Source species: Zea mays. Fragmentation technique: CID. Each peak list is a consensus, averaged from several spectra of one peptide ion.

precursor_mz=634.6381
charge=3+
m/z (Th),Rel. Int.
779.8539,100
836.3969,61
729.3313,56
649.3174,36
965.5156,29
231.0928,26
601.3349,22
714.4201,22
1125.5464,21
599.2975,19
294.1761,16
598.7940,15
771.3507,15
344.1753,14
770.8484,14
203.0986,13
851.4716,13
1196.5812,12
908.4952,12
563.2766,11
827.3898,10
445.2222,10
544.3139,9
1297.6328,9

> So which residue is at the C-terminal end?
It is lysine (K).

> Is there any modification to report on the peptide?
Yes. Modification list: carbamidomethylation on C5 and carbamidomethylation on C8.

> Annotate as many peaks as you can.
y14++ 779.8539
y15++ 836.3969
y13++ 729.3313
y12++ 649.3174
y9+ 965.5156
b2+ 231.0928
y5+ 601.3349
y6+ 714.4201
y10+ 1125.5464
y11++ isotope 599.2975
y2+ 294.1761
y11++ 598.7940
y14-H2O++ isotope 771.3507
b3+ 344.1753
y14-H2O++ 770.8484
a2+ 203.0986
y7+ 851.4716
y11+ 1196.5812
y8+ 908.4952
y10++ 563.2766
y15-H2O++ 827.3898
b4+ 445.2222
y4+ 544.3139
y12+ 1297.6328

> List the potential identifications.
TEITC[Carbamidomethyl]TAC[Carbamidomethyl]GGHLGHIFK (confident)

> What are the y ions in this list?
y2, y4, y5, y6, y7, y8, y9, y10, y11, y12, y13, y14 and y15.

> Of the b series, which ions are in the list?
b2, b3 and b4.